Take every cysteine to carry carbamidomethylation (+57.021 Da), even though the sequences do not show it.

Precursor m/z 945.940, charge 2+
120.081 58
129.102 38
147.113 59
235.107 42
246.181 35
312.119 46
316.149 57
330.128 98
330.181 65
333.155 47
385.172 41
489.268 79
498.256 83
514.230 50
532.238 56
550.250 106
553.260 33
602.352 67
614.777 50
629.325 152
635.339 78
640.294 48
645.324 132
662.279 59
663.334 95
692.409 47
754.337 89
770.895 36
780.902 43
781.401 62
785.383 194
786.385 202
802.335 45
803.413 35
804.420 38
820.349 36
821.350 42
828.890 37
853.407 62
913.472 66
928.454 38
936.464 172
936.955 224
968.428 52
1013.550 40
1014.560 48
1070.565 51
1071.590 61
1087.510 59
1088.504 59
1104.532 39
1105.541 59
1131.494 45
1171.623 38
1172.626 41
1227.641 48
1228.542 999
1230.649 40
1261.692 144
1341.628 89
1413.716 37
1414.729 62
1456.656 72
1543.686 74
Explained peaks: y1+ +K = 147.11, y5+ = 553.26, y6+ +S = 640.29, y7+ +N = 754.34, y8+ +V = 853.41, y9+ +D = 968.43, y10+ +Y = 1131.49, y11+ +P = 1228.54, y11++ = 614.78, y12+ +L = 1341.63, y13+ +D = 1456.66, y14+ +S = 1543.69, y15++ +L = 828.89, b2+ +FS = 235.11, b5+ +LSD = 550.25, b6+ +L = 663.33, y1-H2O+ = 129.10, b3-H2O+ = 330.18, b5-H2O+ = 532.24, b6-H2O+ = 645.32, a6+ = 635.34, internal-LSD = 316.15, F immonium = 120.08
Rank 1: FSLSDLPYDVNSGGYEK [very high]
Modified residues: none; Elemental formula: C85H123N19O30

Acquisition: Sample conditions: run type: standard. Fragmentation | HCD. These are synthetic peptides, not a digest.